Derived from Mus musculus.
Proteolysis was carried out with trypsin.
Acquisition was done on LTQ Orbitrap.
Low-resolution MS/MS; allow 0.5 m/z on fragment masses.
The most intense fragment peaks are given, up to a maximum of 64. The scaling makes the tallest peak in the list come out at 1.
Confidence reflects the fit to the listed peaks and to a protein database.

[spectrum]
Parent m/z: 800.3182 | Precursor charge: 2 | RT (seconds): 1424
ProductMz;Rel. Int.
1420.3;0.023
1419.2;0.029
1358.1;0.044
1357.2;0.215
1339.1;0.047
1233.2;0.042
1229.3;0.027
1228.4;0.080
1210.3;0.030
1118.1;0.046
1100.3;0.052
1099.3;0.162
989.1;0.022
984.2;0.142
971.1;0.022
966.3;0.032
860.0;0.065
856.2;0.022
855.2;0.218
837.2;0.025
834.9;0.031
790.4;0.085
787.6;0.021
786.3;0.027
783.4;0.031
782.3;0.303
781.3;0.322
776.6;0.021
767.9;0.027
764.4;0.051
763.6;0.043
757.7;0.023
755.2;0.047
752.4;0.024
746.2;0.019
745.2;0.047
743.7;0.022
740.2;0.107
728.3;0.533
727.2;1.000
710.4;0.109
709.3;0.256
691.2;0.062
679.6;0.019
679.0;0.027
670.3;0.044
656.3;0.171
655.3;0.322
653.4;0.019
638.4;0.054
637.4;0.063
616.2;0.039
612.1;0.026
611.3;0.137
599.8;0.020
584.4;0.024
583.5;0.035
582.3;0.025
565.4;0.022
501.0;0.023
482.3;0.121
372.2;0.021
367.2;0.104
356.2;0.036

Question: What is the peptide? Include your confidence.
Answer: LEEEDEDEEDGER(+6), 99%

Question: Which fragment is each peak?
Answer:
367.2	y3
482.3	y4
611.3	y5
740.2	y6
855.2	y7
984.2	y8
1099.3	y9
1228.4	y10
1357.2	y11
743.7	y12++
372.2	b3
501.0	b4
616.2	b5
745.2	b6
860.0	b7
989.1	b8
1118.1	b9
1233.2	b10
837.2	y7-H2O
966.3	y8-H2O
1210.3	y10-H2O
727.2	b6-H2O
971.1	b8-H2O
728.3	b6-H2O 13C
746.2	b6 13C
856.2	y7 13C
1229.3	y10 13C
1358.1	y11 13C

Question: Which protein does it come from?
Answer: Calpain-2 catalytic subunit (Capn2, O08529), residues 391 to 403 (shared; other genes: 1).

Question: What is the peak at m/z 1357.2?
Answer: Identity of m/z 1357.2: y11 - the last 11 residues (EEDEDEEDGER), charge 1+.